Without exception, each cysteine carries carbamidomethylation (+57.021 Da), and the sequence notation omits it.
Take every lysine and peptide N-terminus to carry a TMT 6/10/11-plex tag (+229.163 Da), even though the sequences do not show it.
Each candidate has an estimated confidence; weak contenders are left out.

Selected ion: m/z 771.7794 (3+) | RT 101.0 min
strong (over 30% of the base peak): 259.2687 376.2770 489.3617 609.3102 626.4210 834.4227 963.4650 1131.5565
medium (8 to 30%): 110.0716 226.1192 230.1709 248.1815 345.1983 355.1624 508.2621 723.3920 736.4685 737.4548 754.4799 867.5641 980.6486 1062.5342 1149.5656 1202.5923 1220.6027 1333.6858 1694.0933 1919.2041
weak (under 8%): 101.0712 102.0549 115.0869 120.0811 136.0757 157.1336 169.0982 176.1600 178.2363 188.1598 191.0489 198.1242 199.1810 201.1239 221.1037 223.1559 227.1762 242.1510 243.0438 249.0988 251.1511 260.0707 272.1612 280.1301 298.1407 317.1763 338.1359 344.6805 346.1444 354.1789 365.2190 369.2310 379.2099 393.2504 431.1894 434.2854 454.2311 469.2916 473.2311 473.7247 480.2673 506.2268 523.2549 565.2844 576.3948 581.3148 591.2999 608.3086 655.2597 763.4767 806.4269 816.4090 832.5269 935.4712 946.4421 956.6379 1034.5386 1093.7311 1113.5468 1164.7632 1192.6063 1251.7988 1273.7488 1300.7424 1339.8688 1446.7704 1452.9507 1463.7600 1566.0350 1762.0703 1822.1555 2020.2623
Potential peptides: {"DYTPQEVSAIILQHLK": "confident, 99%"}
Elemental formula: C100[13C]8H175N23[15N]2O30; Theoretical neutral mass: 2312.3146 Da; Error: +0.8 ppm; Intensity explained: 76%; Cleavages seen: 14 of 15
Identified fragments:
imm. Q 101.0712
imm. E 102.0549
imm. H 110.0716
imm. Y 136.0757
int(PQ-CO) 198.1242
int(II-CO) 199.1810
int(HL-CO) 223.1559
int(PQ) 226.1192
int(II) 227.1762
whole tag 230.1709
int(LQ) 242.1510
int(HL) 251.1511
int(SAI) 272.1612
b1 345.1983
int(PQE) 355.1624
y4-NH3++ 369.2310
y1 376.2770
int(LQH) 379.2099
y5++ 434.2854
int(PQEV) 454.2311
a2 480.2673
y2 489.3617
b2 508.2621
a3 581.3148
b3-H2O 591.2999
b3 609.3102
y3 626.4210
y4-H2O 736.4685
y4-NH3 737.4548
y4 754.4799
a5 806.4269
b5-H2O 816.4090
b5 834.4227
y5 867.5641
a6 935.4712
b6-NH3 946.4421
b6 963.4650
y6 980.6486
a7 1034.5386
b7 1062.5342
y7 1093.7311
b8-H2O 1131.5565
b8 1149.5656
y8 1164.7632
a9 1192.6063
b9-H2O 1202.5923
b9 1220.6027
y9 1251.7988
b10 1333.6858
b11 1446.7704

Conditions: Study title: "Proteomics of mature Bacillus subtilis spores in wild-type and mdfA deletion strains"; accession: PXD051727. Sample origin: Bacillus subtilis PY79. Experimental condition: strain: PY79; material: mature spores; extract: high pH reversed-phase peptide fraction; fraction: 6. Protease: trypsin. The spectra were recorded on Orbitrap Fusion.